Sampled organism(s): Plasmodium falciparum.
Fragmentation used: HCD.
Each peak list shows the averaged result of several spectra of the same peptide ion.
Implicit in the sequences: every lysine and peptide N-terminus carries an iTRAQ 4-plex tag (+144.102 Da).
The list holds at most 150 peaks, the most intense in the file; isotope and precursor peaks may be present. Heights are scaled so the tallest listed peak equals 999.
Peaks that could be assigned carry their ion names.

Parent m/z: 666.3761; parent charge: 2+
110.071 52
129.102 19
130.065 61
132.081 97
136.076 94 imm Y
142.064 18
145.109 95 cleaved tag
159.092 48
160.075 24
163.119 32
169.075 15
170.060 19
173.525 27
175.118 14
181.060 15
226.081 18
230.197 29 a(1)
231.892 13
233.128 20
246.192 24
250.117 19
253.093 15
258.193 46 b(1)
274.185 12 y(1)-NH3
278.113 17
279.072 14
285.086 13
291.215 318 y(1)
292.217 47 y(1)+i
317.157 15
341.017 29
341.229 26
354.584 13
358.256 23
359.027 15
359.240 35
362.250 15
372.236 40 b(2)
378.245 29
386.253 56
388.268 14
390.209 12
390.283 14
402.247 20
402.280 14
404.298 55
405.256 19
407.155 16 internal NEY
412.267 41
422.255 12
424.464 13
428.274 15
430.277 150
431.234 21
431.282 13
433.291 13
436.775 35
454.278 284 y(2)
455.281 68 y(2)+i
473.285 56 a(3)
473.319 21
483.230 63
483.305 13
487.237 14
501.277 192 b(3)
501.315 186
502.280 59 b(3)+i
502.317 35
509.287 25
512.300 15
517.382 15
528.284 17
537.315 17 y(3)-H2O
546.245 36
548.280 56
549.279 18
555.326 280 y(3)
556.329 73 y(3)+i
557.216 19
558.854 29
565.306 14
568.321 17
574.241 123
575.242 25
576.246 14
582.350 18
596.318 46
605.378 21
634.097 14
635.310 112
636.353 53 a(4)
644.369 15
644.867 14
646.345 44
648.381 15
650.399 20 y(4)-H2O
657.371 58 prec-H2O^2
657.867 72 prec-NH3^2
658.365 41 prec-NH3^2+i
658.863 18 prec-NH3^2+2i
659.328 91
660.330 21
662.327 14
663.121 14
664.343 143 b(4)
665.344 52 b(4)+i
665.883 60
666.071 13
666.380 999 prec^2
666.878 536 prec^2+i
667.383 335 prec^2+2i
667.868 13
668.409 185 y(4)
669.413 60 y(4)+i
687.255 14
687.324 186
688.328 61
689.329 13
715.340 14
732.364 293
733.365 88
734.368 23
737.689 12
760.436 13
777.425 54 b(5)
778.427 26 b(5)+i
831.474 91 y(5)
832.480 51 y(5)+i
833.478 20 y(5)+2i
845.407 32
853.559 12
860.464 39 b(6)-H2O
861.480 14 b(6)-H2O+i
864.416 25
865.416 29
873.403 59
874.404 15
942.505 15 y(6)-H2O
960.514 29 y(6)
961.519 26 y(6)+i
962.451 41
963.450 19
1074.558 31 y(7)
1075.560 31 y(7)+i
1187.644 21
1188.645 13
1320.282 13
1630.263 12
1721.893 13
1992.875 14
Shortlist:
1. LNEYLTYK | secure
Elemental formula: C57[13C]6H98N12[15N]2O17 | Calculated monoisotopic mass: 1330.7376 Da | Bond coverage: 7 of 7 | Source protein: Trafficking protein particle complex subunit 5 (TRAPPC5, Q7KQM2) | Protein's organism: Plasmodium falciparum | Residues the ladder does not order: none